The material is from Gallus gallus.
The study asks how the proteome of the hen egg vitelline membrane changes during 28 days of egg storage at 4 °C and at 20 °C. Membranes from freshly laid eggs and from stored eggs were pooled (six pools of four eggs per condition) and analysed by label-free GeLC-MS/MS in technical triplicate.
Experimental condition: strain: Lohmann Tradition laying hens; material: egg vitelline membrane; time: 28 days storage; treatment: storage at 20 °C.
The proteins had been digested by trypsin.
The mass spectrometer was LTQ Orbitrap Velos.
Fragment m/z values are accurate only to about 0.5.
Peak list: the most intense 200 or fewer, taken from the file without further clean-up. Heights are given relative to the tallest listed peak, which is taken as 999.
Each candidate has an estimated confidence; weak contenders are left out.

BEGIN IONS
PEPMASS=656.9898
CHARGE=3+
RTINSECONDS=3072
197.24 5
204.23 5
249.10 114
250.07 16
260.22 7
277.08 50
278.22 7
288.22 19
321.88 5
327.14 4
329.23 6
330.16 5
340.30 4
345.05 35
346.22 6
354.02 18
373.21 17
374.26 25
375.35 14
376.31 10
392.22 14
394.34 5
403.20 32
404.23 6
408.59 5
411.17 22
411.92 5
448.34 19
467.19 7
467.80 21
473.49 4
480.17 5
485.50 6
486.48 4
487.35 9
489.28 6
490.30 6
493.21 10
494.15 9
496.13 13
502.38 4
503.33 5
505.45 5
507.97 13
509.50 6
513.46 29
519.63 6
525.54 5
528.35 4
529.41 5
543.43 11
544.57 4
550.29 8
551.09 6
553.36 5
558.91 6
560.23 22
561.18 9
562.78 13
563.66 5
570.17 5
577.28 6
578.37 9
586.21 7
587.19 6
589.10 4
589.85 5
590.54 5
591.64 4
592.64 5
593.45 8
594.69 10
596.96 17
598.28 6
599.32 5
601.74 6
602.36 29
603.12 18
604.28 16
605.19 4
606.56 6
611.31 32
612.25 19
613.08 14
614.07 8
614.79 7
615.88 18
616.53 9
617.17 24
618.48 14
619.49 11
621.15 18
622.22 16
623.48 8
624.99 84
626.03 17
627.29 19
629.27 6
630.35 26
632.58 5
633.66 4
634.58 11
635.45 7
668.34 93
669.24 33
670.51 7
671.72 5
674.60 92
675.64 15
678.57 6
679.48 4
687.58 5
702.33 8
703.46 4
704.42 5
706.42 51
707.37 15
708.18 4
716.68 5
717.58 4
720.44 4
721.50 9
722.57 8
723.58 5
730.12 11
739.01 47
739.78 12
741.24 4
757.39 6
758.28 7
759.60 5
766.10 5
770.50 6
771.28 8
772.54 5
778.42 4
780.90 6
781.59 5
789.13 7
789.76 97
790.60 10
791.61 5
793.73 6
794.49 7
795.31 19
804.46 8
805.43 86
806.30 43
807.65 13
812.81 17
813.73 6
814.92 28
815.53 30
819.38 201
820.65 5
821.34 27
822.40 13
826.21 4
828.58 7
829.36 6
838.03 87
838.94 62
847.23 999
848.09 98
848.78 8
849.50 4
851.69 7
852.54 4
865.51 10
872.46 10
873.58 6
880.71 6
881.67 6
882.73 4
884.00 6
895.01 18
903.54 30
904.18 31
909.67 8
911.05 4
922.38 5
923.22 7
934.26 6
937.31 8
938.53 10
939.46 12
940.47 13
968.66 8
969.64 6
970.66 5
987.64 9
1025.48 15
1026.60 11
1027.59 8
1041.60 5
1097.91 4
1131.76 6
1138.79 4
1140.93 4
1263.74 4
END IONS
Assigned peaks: 706.42: y6; 821.34: y7 +N[+0.9840]; 467.80: y8++ +I; 560.23: y10++ +NA; 624.99: y11++ +E; 674.60: y12++ +V; 739.01: y13++ +E; 789.76: y14++ +T; 847.23: y15++ +D; 838.03: y15-H2O++; 249.10: a2; 707.37: y6 13C; 822.40: y7 13C
ID: YIDTEVENAIN[+0.9840]GVKQM[+15.9949]K
Certainty: 85%
Lower-ranked matches: YIDTEVENAINGVKQ[+0.9840]M[+15.9949]K (prob. 10%)
Monoisotopic mass: 1967.9510 Da
Share of listed intensity explained: 42%
Bonds covered: 9 of 16
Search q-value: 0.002
Observed mass: 1967.948 Da